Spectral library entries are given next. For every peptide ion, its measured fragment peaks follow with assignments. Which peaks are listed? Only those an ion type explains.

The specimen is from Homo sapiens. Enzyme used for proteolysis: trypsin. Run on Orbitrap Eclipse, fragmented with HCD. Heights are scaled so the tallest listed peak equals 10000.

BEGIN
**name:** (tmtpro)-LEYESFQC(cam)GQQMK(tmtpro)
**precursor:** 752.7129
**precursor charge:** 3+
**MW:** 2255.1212
mass/charge, I(rel), annotation
451.318, 10000, y1
582.358, 7808, y2
926.474, 4868, b5
839.443, 4841, b4
547.339, 4805, b2
120.080, 3953, imm. F
710.408, 3887, b3
908.464, 3867, b5-H2O
1055.529, 2410, y6
305.213, 2333, cleaved tag
418.297, 2227, b1
1073.542, 1914, b6
1201.600, 1737, b7
693.390, 1641, y3-NH3
346.117, 1632, int. QC(cam)G
895.496, 1190, y5
136.075, 1107, imm. Y
1045.547, 1030, a6
276.133, 912, int. FQ
207.112, 858, int. SF-CO
390.302, 761, a1
811.449, 676, a4
218.059, 595, int. C(cam)G
898.479, 589, a5
186.087, 582, int. GQ
692.401, 552, y3-H2O
878.469, 550, y5-NH3
474.175, 516, int. QC(cam)GQ
235.107, 439, int. SF
END
ID confidence: secure

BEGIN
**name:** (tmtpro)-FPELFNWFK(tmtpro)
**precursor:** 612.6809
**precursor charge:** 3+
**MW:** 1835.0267
mass/charge, I(rel), annotation
678.375, 10000, b3
451.318, 9771, y1
452.281, 9688, b1
598.386, 9204, y2
791.459, 7319, b4
159.091, 7080, imm. W
120.080, 5986, imm. F
1052.568, 2808, b6
784.464, 1849, y3
938.526, 1674, b5
424.286, 1506, a1
305.213, 1266, cleaved tag
763.464, 1181, a4
262.118, 1138, int. FN
273.134, 1039, int. NW-CO
898.507, 727, y4
650.381, 721, a3
384.223, 632, y3-NH3++
227.102, 615, int. PE
881.480, 542, y4-NH3
340.185, 479, int. PEL
1024.574, 470, a6
910.531, 466, a5
301.129, 400, int. NW
607.005, 354, prec-NH3+++
233.164, 345, int. LF-CO
773.449, 323, b4-H2O
601.296, 264, int. PELFN
1028.549, 242, y5-NH3
375.201, 235, int. LFN
448.196, 223, int. FNW
684.368, 204, y8-NH3++
441.244, 193, y4-NH3++
549.334, 176, b2
261.159, 170, int. LF
END
ID confidence: secure